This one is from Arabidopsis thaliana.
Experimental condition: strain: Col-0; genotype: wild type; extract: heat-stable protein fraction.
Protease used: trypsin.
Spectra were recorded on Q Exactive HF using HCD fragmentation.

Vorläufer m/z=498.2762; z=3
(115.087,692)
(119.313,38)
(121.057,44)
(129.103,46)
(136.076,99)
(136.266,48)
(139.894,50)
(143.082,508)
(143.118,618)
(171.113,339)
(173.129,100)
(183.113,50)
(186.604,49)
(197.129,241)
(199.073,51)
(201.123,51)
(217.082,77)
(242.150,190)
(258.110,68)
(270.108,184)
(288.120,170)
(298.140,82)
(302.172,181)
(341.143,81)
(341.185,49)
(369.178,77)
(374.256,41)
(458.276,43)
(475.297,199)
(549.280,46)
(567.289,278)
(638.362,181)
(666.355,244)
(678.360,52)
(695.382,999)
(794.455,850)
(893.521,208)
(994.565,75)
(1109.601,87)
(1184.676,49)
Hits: {"AAVAADTVVGYTARK": "firm, 99%"}
Elemental formula: C65H109N19O21; Error: +1.5 ppm
Fragment matches: 115.087 a(2), 129.103 y(1)-H2O, 136.076 Imm-Y, 143.082 b(2), 143.118 int(AV-CO), 171.113 int(AV), 173.129 int(TV-CO), 183.113 int(TV-H2O), 199.073 int(DT-H2O), 201.123 int(TV), 217.082 int(DT), 242.150 b(3), 258.110 int(AAD), 270.108 int(ADT-H2O), 288.120 int(ADT), 374.256 y(3), 458.276 y(4)-NH3, 475.297 y(4), 638.362 y(5), 678.360 y(6)-NH3, 695.382 y(6), 794.455 y(7), 893.521 y(8), 994.565 y(9), 1109.601 y(10)